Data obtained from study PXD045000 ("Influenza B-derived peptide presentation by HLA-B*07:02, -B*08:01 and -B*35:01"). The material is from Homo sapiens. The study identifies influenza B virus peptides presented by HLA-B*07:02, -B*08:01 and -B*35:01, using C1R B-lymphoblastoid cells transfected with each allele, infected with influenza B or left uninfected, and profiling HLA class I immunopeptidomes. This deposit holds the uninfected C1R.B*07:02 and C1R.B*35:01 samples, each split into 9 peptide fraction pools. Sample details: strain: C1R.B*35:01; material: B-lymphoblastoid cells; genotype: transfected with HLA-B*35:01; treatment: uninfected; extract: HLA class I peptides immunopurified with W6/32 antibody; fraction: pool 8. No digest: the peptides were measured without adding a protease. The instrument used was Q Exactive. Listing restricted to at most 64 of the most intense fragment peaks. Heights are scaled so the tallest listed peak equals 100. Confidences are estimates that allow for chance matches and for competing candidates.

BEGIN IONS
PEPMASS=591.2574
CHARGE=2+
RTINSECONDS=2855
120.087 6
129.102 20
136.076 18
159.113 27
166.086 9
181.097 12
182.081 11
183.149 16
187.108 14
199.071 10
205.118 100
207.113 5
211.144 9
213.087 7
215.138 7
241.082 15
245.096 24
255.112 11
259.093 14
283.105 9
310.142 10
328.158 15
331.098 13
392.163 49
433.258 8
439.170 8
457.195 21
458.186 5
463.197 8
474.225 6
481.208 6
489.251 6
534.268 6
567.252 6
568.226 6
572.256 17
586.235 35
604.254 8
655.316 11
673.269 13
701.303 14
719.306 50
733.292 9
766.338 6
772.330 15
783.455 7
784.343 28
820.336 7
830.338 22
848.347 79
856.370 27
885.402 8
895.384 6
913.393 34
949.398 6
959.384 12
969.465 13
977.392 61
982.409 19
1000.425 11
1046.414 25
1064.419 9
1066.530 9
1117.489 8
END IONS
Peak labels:
205.12: y2 +SV
245.10: b2 +M(ox)P
392.16: b3 +F
719.31: b6 +PTE
848.35: b7 +E
977.39: b8 +E
1064.42: b9 +S
187.11: y2-H2O
772.33: y7-H2O
181.10: b2-CH4SO
572.26: b5-H2O
830.34: b7-H2O
913.39: b8-CH4SO
959.38: b8-H2O
1000.43: b9-CH4SO
1046.41: b9-H2O
949.40: a8
241.08: int EE-H2O
259.09: int EE
457.20: int PTEE
586.24: int PTEEE
673.27: int PTEEES
Ranked matches:
* M(ox)PFPTEEESV, probability 95%
PTMs: oxidation on M1 | Monoisotopic mass: 1180.4958 Da | Precursor mass error: +3.8 ppm | From protein: Proto-oncogene vav (VAV1, P15498) | Residues: 127-136 | Taxon: Homo sapiens | Neutral mass: 1180.500 Da | Residues whose order the peaks leave open: M1-P2, P4-E6